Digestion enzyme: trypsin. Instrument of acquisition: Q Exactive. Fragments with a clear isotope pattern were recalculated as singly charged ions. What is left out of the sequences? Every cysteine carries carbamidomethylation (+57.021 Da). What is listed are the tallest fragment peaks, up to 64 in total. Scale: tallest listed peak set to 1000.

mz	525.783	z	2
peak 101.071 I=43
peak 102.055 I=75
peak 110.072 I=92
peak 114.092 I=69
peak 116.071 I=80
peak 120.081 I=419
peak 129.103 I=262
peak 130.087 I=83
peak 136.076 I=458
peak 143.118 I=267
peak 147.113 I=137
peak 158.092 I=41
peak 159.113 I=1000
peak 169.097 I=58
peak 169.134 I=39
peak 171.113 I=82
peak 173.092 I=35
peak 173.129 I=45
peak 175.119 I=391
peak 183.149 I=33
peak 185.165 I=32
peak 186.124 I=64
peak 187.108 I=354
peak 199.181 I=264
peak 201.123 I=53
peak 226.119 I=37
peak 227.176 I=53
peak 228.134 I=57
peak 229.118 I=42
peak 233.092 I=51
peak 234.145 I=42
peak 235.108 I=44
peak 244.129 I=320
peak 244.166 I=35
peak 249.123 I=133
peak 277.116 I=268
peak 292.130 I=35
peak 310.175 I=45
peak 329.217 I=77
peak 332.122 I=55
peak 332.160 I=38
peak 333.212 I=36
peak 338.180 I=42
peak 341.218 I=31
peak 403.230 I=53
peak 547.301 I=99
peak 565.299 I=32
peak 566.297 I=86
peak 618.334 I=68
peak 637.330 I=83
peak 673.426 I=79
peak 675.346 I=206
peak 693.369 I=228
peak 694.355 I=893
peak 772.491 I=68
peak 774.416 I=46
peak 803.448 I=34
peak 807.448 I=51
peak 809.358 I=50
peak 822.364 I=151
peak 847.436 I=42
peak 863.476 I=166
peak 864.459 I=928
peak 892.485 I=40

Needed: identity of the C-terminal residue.
It is arginine (R).

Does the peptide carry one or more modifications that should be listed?
Yes. The peptide carries the following: deamidation on N9.

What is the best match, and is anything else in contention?
SVGIGAYLN[Deamidated]R
Estimated confidence: secure
Close rivals: none found

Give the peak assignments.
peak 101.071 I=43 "unknown"
peak 102.055 I=75 "unknown"
peak 110.072 I=92 "unknown"
peak 114.092 I=69 "unknown"
peak 116.071 I=80 "unknown"
peak 120.081 I=419 "unknown"
peak 129.103 I=262 "unknown"
peak 130.087 I=83 "unknown"
peak 136.076 I=458 "imm Y"
peak 143.118 I=267 "int. GI-CO"
peak 147.113 I=137 "unknown"
peak 158.092 I=41 "y1-NH3"
peak 159.113 I=1000 "a2"
peak 169.097 I=58 "b2-H2O"
peak 169.134 I=39 "unknown"
peak 171.113 I=82 "int. GI"
peak 173.092 I=35 "unknown"
peak 173.129 I=45 "unknown"
peak 175.119 I=391 "y1"
peak 183.149 I=33 "unknown"
peak 185.165 I=32 "unknown"
peak 186.124 I=64 "unknown"
peak 187.108 I=354 "b2"
peak 199.181 I=264 "unknown"
peak 201.123 I=53 "int. LN[Deamidated]-CO"
peak 226.119 I=37 "b3-H2O"
peak 227.176 I=53 "unknown"
peak 228.134 I=57 "int. GIG"
peak 229.118 I=42 "int. LN[Deamidated]"
peak 233.092 I=51 "unknown"
peak 234.145 I=42 "unknown"
peak 235.108 I=44 "int. AY"
peak 244.129 I=320 "b3"
peak 244.166 I=35 "unknown"
peak 249.123 I=133 "unknown"
peak 277.116 I=268 "unknown"
peak 292.130 I=35 "int. GAY"
peak 310.175 I=45 "unknown"
peak 329.217 I=77 "unknown"
peak 332.122 I=55 "unknown"
peak 332.160 I=38 "unknown"
peak 333.212 I=36 "unknown"
peak 338.180 I=42 "unknown"
peak 341.218 I=31 "unknown"
peak 403.230 I=53 "y3"
peak 547.301 I=99 "unknown"
peak 565.299 I=32 "unknown"
peak 566.297 I=86 "y4"
peak 618.334 I=68 "unknown"
peak 637.330 I=83 "y5"
peak 673.426 I=79 "unknown"
peak 675.346 I=206 "unknown"
peak 693.369 I=228 "unknown"
peak 694.355 I=893 "y6"
peak 772.491 I=68 "unknown"
peak 774.416 I=46 "unknown"
peak 803.448 I=34 "unknown"
peak 807.448 I=51 "y7"
peak 809.358 I=50 "unknown"
peak 822.364 I=151 "unknown"
peak 847.436 I=42 "y8-NH3"
peak 863.476 I=166 "unknown"
peak 864.459 I=928 "y8"
peak 892.485 I=40 "unknown"

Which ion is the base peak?
The m/z 159.113 peak is a2, meaning the first 2 residues (SV), charge 1+, minus CO.